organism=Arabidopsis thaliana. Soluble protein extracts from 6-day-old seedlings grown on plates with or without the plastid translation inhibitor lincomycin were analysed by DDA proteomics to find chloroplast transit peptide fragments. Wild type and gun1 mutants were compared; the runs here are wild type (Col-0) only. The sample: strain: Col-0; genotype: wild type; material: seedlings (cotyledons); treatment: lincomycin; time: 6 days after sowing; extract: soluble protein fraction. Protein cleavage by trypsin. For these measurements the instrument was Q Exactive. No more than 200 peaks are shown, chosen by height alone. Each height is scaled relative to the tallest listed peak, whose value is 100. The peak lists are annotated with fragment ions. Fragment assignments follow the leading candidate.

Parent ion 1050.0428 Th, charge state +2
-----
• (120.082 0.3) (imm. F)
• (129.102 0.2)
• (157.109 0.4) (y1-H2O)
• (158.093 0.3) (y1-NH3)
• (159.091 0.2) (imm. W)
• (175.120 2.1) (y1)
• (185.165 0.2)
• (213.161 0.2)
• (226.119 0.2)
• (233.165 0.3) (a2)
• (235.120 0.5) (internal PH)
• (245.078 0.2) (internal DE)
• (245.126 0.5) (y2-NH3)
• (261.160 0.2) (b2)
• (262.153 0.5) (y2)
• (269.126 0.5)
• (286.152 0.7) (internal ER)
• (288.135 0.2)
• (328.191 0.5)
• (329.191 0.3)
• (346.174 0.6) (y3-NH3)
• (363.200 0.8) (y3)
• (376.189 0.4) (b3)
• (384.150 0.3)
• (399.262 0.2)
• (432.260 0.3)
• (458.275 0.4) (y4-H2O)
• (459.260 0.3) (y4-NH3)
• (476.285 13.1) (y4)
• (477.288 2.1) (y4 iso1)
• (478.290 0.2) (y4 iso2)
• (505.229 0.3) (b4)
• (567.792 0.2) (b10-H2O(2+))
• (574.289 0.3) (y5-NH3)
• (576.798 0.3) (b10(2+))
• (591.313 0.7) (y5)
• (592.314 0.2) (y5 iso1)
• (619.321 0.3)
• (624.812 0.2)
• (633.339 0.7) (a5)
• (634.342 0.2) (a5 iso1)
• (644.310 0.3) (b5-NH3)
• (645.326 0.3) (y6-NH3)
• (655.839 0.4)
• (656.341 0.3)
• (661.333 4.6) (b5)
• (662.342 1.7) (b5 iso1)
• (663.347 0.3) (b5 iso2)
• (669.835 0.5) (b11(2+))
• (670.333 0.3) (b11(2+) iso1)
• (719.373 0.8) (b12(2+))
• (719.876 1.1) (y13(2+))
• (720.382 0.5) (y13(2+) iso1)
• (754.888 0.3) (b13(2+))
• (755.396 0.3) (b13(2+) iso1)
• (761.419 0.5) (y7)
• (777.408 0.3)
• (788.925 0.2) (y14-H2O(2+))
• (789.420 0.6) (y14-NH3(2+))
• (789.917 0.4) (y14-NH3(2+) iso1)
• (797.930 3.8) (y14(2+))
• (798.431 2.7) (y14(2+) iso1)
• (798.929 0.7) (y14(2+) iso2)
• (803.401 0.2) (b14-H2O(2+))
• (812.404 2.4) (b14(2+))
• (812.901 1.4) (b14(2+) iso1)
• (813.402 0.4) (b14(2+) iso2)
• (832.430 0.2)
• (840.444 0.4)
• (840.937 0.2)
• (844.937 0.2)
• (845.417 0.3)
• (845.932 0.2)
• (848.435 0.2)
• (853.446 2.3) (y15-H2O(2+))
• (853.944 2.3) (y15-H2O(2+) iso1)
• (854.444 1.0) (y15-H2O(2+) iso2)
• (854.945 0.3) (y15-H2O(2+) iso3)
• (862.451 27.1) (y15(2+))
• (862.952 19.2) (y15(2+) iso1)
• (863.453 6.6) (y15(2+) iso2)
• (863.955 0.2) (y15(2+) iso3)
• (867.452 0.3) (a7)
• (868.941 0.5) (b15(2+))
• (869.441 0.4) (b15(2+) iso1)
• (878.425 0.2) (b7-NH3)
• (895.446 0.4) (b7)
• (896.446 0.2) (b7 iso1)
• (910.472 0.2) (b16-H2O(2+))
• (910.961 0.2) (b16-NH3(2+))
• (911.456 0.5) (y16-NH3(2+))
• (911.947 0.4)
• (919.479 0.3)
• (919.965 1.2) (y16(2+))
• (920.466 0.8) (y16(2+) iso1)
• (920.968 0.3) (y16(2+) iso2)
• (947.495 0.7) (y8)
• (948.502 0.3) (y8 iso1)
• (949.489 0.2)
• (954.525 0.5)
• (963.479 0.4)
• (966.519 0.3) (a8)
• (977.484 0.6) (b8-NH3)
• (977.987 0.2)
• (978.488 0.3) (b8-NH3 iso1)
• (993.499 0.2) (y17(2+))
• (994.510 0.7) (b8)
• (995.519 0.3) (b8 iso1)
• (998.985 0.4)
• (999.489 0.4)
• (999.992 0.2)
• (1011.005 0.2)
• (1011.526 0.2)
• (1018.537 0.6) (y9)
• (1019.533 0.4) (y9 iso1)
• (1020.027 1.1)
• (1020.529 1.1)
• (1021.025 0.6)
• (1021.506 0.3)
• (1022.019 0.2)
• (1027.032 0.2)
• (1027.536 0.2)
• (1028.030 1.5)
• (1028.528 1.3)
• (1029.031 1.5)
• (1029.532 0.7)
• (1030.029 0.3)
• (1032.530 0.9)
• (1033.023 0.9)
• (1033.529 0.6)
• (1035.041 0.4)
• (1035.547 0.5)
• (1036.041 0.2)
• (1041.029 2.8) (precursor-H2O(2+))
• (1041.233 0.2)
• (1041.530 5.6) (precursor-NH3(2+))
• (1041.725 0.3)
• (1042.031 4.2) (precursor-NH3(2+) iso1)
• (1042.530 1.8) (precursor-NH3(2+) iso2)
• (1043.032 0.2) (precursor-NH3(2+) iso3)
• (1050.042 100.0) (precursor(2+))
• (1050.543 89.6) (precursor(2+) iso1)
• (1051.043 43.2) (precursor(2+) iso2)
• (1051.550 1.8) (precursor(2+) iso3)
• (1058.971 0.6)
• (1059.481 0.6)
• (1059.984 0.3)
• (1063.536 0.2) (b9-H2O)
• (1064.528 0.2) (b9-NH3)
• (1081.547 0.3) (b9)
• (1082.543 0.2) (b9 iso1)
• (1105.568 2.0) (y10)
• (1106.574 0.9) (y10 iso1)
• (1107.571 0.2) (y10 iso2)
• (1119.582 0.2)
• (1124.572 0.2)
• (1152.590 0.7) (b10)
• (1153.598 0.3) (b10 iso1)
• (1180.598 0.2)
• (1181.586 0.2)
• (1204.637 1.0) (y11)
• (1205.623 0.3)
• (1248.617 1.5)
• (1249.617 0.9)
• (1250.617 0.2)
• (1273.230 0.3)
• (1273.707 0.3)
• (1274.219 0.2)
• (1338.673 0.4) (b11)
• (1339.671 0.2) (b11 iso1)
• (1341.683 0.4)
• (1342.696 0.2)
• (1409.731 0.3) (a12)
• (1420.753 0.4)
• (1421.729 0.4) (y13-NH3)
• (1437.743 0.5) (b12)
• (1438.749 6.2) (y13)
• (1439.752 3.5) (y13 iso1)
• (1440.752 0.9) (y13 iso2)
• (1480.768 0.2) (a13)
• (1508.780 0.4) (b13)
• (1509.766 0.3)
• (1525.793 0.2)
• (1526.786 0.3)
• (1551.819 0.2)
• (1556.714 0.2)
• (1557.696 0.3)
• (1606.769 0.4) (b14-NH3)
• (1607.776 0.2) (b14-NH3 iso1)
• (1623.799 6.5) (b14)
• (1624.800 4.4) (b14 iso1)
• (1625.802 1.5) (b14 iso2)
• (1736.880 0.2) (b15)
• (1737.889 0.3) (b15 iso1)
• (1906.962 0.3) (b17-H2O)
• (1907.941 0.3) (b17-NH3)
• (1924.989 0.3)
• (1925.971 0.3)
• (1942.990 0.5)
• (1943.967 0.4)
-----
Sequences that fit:
- LFDERPHVSAWVADITSR: 0.99
Elemental formula: C94H143N27O28; Theoretical neutral mass: 2098.0596 Da; Precursor mass error: +5.5 ppm; Intensity explained: 93%; Bonds covered: 16 of 17; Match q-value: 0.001